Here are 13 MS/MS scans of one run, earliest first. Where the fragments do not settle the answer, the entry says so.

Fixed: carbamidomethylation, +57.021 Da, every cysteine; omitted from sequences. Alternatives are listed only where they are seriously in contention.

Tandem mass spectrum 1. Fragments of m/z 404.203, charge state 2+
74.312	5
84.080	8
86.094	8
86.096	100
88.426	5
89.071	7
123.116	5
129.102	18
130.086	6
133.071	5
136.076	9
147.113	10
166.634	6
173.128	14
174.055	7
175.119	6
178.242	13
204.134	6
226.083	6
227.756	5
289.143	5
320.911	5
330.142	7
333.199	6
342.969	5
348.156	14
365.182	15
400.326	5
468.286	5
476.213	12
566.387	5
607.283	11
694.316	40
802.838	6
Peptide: no confident match
Neutral mass: 806.391 Da

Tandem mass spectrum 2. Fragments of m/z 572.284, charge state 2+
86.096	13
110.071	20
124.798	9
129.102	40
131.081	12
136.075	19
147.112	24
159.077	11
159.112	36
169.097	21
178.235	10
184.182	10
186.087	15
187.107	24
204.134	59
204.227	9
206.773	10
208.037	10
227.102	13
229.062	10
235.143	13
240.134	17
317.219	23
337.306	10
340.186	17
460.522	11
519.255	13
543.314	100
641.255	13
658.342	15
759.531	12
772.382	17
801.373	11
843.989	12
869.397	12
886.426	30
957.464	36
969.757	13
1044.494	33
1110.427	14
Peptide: unassigned
Neutral mass: 1142.553 Da

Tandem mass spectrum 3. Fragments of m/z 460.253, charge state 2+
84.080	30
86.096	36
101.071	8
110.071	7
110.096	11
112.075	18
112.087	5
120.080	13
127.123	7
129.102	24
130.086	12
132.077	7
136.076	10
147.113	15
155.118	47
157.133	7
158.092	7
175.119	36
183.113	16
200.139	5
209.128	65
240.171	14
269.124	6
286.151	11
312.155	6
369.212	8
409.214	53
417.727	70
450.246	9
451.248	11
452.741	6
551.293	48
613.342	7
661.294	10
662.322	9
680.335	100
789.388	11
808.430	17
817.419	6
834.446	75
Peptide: no confident match
Neutral mass: 918.491 Da

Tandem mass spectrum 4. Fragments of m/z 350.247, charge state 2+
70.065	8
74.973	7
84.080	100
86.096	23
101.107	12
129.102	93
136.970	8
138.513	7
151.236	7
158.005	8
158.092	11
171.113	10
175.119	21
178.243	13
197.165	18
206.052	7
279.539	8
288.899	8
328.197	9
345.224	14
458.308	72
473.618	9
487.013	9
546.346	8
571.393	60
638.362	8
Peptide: unknown
Neutral mass: 698.479 Da

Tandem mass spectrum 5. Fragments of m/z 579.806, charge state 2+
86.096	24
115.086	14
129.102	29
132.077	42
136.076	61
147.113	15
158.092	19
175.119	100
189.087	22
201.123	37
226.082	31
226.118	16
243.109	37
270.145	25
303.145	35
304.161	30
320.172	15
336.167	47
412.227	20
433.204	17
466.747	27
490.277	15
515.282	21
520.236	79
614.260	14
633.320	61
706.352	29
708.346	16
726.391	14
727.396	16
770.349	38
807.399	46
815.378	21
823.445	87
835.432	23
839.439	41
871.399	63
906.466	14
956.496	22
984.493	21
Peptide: unassigned
Neutral mass: 1157.597 Da

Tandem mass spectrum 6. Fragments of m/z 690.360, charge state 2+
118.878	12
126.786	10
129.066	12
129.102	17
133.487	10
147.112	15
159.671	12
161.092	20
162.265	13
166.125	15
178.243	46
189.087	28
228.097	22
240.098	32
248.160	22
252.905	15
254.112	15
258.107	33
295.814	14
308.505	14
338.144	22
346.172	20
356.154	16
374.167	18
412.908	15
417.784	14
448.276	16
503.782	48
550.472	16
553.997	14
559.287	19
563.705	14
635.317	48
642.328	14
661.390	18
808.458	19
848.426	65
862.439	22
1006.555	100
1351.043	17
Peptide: unknown
Neutral mass: 1378.705 Da

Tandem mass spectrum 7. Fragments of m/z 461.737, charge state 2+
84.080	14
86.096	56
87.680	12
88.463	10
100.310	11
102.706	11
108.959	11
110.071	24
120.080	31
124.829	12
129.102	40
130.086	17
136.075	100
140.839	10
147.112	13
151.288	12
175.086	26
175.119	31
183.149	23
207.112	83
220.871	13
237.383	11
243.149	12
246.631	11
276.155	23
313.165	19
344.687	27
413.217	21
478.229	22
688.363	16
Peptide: not identified
Neutral mass: 921.459 Da

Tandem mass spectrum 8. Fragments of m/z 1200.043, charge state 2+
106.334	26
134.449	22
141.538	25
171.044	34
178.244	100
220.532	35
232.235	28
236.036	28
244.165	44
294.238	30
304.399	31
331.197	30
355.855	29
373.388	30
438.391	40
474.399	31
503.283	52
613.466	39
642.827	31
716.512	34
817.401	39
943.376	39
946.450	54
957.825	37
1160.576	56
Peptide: unassigned
Neutral mass: 2398.071 Da

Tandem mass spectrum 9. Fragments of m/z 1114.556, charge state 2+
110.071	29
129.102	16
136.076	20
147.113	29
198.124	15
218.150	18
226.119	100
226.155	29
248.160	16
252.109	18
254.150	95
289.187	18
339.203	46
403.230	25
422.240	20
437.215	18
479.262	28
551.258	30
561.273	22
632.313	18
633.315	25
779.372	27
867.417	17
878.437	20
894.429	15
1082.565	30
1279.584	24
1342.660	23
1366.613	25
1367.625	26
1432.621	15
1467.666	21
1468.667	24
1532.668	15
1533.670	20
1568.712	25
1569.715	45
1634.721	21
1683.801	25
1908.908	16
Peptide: unidentified
Neutral mass: 2227.097 Da

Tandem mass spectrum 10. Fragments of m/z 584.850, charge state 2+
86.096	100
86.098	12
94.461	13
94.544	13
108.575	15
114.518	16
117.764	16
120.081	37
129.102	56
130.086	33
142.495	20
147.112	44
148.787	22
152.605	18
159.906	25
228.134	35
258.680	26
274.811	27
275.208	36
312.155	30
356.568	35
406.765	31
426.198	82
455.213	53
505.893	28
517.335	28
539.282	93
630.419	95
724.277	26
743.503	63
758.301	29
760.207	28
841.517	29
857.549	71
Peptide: [Gln->pyro-Glu]-QGVASIVLGTIK
How sure: long shot
Could also be: PEQAIEKLLK - long shot
Neutral mass: 1167.685 Da
Annotation (top candidate):
86.096	100	immonium L/I
86.098	12	none
94.461	13	none
94.544	13	none
108.575	15	none
114.518	16	none
117.764	16	none
120.081	37	none
129.102	56	y1-H2O
130.086	33	y1-NH3
142.495	20	none
147.112	44	y1
148.787	22	none
152.605	18	none
159.906	25	none
228.134	35	GVA internal
258.680	26	none
274.811	27	none
275.208	36	none
312.155	30	none
356.568	35	none
406.765	31	y8-H2O++
426.198	82	b5
455.213	53	none
505.893	28	none
517.335	28	none
539.282	93	b6
630.419	95	y6
724.277	26	none
743.503	63	y7
758.301	29	none
760.207	28	none
841.517	29	none
857.549	71	none

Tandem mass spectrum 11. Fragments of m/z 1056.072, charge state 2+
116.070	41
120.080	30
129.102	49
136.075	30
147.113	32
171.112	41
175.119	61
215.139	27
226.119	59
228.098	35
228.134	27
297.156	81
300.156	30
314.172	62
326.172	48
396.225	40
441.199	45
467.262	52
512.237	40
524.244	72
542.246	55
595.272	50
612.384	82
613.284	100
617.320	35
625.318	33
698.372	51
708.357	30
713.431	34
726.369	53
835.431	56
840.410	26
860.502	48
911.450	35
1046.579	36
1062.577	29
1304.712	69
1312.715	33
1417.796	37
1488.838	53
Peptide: no peptide assigned
Neutral mass: 2110.129 Da

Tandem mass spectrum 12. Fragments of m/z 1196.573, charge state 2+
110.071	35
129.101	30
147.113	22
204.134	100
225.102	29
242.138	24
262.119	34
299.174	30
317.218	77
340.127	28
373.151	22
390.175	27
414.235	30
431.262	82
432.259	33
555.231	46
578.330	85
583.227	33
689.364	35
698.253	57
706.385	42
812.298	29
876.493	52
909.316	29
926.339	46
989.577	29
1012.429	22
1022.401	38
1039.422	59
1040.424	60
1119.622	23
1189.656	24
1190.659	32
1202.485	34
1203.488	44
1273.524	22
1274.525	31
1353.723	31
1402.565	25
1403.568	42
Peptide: unknown
Neutral mass: 2391.131 Da
Some peaks fit a peptide that may have been co-isolated: GWDSHDNNLYAELGLQFNLGK, 2+, precursor 1196.07. Ions: y1 147.113, y2 204.134, y3 317.218, y4 431.262, y5 578.330, b5 583.227, b6 698.253, y6 706.385, b7 812.298, y8 876.493, b8 926.339, y9 989.577, b9 1039.422, y11 1189.656, b10 1202.485, b11 1273.524, b12 1402.565

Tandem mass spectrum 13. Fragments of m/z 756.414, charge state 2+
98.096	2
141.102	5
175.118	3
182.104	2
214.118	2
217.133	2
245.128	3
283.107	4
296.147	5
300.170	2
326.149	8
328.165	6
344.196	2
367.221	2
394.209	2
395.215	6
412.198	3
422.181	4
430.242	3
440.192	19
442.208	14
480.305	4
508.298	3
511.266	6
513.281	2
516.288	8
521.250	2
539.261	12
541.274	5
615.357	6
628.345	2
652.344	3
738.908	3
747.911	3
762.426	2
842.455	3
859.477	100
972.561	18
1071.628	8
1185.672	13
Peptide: none found
Neutral mass: 1510.813 Da

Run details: The sample originates from Prevotella intermedia ATCC 25611 = DSM 20706. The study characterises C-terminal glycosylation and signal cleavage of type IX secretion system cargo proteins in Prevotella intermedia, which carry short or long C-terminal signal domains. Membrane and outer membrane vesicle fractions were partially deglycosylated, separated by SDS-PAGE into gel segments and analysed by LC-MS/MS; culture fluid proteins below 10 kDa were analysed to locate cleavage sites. Sample details: strain: ATCC 25611; medium: brain-heart infusion and tryptic soy broth with hemin, vitamin K and cysteine; time: 24 h growth. Proteins were subjected to digestion with trypsin. Analysis was carried out on Orbitrap Fusion Lumos.